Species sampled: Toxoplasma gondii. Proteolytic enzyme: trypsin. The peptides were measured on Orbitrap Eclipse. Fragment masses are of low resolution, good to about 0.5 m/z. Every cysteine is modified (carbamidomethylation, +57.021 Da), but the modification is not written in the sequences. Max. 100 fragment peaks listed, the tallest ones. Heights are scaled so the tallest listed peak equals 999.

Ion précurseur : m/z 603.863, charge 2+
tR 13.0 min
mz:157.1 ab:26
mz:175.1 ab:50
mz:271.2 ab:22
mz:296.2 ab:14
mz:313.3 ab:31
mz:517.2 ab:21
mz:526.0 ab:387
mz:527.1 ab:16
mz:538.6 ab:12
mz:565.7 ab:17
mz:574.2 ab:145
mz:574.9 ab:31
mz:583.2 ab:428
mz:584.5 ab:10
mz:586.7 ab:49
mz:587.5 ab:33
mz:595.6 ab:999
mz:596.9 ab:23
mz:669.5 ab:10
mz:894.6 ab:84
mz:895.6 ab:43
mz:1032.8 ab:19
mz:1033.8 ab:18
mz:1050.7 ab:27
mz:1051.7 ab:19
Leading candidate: RRPQPVQVAR
How sure: 90%
Calculated mass: 1205.7105 Da | Explained intensity: 27% | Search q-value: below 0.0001 | From protein: Rhoptry kinase family protein ROP11 (Incomplete catalytic triad) (ROP11, S8G6C2) | Location: 107-116 | Taxon: Toxoplasma gondii | Measured neutral mass: 1205.711 Da | Order taken from the database: P3-Q4, P5-A9
Fragment matches:
  157.1 y1-H2O
  175.1 y1
  313.3 b2
  526.0 y9++
  669.5 y6
  894.6 y8
  895.6 y8 isotope
  1050.7 y9
  1051.7 y9 isotope